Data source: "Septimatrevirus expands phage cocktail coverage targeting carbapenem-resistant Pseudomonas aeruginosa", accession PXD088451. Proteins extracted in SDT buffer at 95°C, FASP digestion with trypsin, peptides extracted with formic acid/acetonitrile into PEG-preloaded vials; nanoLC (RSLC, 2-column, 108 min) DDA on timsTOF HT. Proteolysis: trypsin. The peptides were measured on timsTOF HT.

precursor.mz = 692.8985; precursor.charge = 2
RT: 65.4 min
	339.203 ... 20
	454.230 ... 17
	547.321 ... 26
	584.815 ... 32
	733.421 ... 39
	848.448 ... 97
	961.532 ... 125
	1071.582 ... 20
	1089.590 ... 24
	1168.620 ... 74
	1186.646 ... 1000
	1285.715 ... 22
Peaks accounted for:
y5: 547.321
y7: 733.421
y8: 848.448
y9: 961.532
y10: 1089.590
y11: 1186.646
y12: 1285.715
y10-H2O: 1071.582
y11-H2O++: 584.815
PQI internal: 339.203
PQID internal: 454.230
Candidates:
1. VVPQIDSVTSAIR	almost certain
PTMs: none
Formula: C60H105N17O20
Theoretical neutral mass: 1383.7722 Da
Precursor mass error: +7.4 ppm
Share of listed intensity explained: 95%
Bonds covered: 7 of 12
From protein: Internal (Core) protein (A0A6M4B765)
Location: 58-70
Measured neutral mass: 1383.782 Da